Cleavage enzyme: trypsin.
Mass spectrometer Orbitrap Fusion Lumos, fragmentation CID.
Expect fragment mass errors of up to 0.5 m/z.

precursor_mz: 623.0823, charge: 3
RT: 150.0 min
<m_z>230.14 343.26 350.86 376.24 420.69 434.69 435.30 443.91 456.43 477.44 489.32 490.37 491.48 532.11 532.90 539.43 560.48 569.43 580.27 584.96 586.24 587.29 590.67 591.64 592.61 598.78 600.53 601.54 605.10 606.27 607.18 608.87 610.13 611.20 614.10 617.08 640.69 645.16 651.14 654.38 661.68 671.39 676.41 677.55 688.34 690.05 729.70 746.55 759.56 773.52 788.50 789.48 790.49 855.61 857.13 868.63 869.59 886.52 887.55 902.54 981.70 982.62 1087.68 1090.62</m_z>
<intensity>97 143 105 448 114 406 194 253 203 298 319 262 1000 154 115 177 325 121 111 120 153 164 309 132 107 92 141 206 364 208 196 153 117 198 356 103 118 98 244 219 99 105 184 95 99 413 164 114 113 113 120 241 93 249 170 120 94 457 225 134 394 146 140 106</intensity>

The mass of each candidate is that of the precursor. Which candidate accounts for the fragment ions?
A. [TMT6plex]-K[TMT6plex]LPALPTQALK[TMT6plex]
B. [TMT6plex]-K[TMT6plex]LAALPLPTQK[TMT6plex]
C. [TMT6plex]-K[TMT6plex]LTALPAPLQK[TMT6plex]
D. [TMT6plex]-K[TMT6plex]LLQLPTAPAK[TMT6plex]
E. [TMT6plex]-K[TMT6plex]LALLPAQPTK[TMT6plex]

Candidate A.

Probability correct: 0.99
Fragment assignments: y1 = 376.24, y2 = 489.32, y3 = 560.48, y4 = 688.34, y5 = 789.48, y6 = 886.52, y6(2+) = 443.91, b2(2+) = 350.86, b4 = 868.63, b5 = 981.70, b5(2+) = 491.48, b7(2+) = 590.67, b8(2+) = 654.38, b9(2+) = 690.05, b10(2+) = 746.55, y4-17 = 671.39, parent-18(3+) = 617.08, y5+i = 790.49, y6+i = 887.55, b5+i = 982.62